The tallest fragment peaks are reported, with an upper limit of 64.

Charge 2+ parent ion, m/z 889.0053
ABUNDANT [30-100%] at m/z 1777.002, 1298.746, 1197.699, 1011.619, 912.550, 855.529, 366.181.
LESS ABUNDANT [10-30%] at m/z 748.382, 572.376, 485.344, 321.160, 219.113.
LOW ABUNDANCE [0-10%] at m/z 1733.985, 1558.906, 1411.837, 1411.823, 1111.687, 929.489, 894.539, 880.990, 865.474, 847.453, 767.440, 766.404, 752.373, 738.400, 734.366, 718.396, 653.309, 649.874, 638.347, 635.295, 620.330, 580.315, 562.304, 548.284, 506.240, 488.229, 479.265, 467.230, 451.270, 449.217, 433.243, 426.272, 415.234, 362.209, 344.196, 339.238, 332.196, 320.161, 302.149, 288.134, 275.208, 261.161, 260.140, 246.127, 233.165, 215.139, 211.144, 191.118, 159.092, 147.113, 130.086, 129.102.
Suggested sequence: FAFITWVGPSVSPLKK (prob. 99%)
Modifications: none
Formula: C88H133N19O20
Cleavages seen: 11 of 15
Protein match: Coactosin-like protein (NEMVEDRAFT_v1g170922, A7SI89)
Position in protein: 78-93
Neutral mass: 1775.996 Da
Residues whose order the peaks leave open: F1-A2, P9-V11, P13-L14
Peak annotations: 129.102 -> y1-H2O, 130.086 -> y1-NH3, 147.113 -> y1, 159.092 -> imm W, 191.118 -> a2, 211.144 -> internal PL, 215.139 -> internal IT, 219.113 -> b2, 233.165 -> internal FI-CO, 260.140 -> internal TW-CO, 261.161 -> internal FI, 275.208 -> y2, 288.134 -> internal TW, 332.196 -> internal AFI, 339.238 -> internal PLK, 344.196 -> internal FIT-H2O, 362.209 -> internal FIT, 366.181 -> b3, 426.272 -> internal SPLK, 433.243 -> internal AFIT, 451.270 -> a4, 479.265 -> b4, 485.344 -> y4, 548.284 -> internal FITW, 562.304 -> b5-H2O, 572.376 -> y5, 580.315 -> b5, 649.874 -> y12++, 748.382 -> b6-H2O, 847.453 -> b7-H2O, 855.529 -> y8, 894.539 -> y9-H2O, 912.550 -> y9, 1011.619 -> y10, 1197.699 -> y11, 1298.746 -> y12, 1411.837 -> y13, 1558.906 -> y14, 1777.002 -> prec

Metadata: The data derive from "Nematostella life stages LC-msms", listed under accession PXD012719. The analysed material came from Nematostella vectensis. Eggs dejellied with cysteine; lysis in 8 M urea/ammonium bicarbonate, DTT/iodoacetamide, trypsin digestion, C18 StageTip desalting; nanoUHPLC 180-min gradient on 50 cm PepMap C18, Q Exactive Plus, data-dependent top-15 HCD. Proteins were cut into peptides with trypsin. These are deconvoluted peaks, so an ion of higher charge, the precursor included, can appear at its 1+ m/z.